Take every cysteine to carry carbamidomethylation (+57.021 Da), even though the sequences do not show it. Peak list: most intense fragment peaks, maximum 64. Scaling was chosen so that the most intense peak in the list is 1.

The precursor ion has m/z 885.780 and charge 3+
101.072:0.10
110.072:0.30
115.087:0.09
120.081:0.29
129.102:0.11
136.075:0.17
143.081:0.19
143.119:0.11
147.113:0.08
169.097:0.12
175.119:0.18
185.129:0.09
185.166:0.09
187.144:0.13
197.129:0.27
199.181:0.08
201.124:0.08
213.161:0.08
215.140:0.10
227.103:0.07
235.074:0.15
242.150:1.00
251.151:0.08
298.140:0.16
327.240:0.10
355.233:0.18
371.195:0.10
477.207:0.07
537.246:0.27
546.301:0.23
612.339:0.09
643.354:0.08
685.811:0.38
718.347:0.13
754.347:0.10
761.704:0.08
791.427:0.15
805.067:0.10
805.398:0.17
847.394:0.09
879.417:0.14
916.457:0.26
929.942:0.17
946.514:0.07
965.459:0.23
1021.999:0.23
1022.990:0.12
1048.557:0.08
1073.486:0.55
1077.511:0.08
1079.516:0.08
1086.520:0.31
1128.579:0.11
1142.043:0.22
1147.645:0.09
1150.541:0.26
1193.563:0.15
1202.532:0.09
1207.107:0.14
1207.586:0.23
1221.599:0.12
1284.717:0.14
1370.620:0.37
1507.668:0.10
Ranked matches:
- AAVLQELATHLHPAEPEEGDSNVAR picked at isotope +1 | strong
Mods: none
Calculated mass: 2653.3096 Da
Share of listed intensity explained: 72%
From protein: Protein LRATD2 (LRATD2, Q96KN1)
Location: 263-287
Taxon: Homo sapiens
Annotation:
* 101.072 = imm Q
* 110.072 = imm H
* 115.087 = a2
* 143.081 = b2
* 169.097 = int. PA
* 175.119 = y1
* 185.129 = int. LA
* 185.166 = int. VL-CO
* 213.161 = int. VL
* 227.103 = int. EP
* 242.150 = b3
* 251.151 = int. HL
* 298.140 = int. PAE
* 327.240 = a4
* 355.233 = b4
* 371.195 = int. LQE
* 537.246 = y10²⁺
* 546.301 = y5
* 612.339 = b6
* 685.811 = y13²⁺
* 718.347 = y7
* 754.347 = y14²⁺
* 791.427 = b15²⁺
* 805.067 = y22³⁺
* 805.398 = y22³⁺ 13C
* 847.394 = y8
* 879.417 = y16²⁺
* 929.942 = y17²⁺
* 965.459 = y18²⁺
* 1021.999 = y19²⁺
* 1073.486 = y10
* 1077.511 = y20-H2O²⁺
* 1086.520 = y20²⁺
* 1142.043 = y21-NH3²⁺
* 1147.645 = b11
* 1150.541 = y21²⁺
* 1202.532 = y11
* 1207.107 = y22²⁺
* 1284.717 = b12
* 1370.620 = y13
* 1507.668 = y14

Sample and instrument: The sample comes from Homo sapiens. Conditions of this sample: material: prostate tissue, FFPE radical prostatectomy; method: Super-SILAC spike-in standard, Q Exactive; extract: whole cell protein extract, FASP digest, SAX fractionation. Proteins were digested with trypsin. The peptide ions were fragmented by HCD.